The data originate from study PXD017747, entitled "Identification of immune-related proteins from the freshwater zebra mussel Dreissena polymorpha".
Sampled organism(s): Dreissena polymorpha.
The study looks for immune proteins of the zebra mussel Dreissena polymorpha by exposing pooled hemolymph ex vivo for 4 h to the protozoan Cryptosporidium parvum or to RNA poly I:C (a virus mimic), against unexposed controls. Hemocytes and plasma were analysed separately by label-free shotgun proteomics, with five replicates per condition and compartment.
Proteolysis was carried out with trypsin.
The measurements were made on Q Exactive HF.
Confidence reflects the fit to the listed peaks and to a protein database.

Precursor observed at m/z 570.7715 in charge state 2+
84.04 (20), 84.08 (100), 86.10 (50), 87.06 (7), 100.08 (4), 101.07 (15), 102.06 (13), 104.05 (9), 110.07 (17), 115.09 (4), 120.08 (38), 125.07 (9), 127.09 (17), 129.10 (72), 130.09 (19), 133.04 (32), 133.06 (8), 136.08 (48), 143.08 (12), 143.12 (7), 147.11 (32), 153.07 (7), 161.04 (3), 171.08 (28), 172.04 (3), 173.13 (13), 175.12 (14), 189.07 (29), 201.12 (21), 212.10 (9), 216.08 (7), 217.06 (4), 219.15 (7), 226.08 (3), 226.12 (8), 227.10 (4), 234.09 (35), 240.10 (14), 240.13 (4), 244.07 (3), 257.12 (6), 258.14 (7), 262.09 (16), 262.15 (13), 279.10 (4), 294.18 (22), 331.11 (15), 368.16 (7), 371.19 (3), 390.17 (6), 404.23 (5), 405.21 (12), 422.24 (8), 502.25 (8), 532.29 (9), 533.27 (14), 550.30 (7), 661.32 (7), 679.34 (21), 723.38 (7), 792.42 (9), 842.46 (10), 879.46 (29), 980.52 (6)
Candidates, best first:
1) C[Carbamidomethyl]TSLEQQFK 99%
Formula: C48H77N13O17S
Theoretical neutral mass: 1139.5281 Da
Mass error: +0.3 ppm
Matched intensity: 60%
Bond coverage: 7 of 8
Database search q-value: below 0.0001
Taxon: Dreissena polymorpha
Measured neutral mass: 1139.528 Da
Assignments:
- 147.11: y1
- 294.18: y2
- 422.24: y3
- 550.30: y4
- 679.34: y5
- 792.42: y6
- 879.46: y7
- 262.09: b2
- 129.10: y1-H2O
- 130.09: y1-NH3
- 405.21: y3-NH3
- 532.29: y4-H2O
- 533.27: y4-NH3
- 661.32: y5-H2O
- 244.07: b2-H2O
- 331.11: b3-H2O
- 133.04: a1
- 234.09: a2
- 371.19: internal-LEQ
- 84.04: imm E-H2O
- 84.08: imm K-NH3
- 86.10: imm L/I
- 101.07: imm Q
- 102.06: imm E
- 120.08: imm F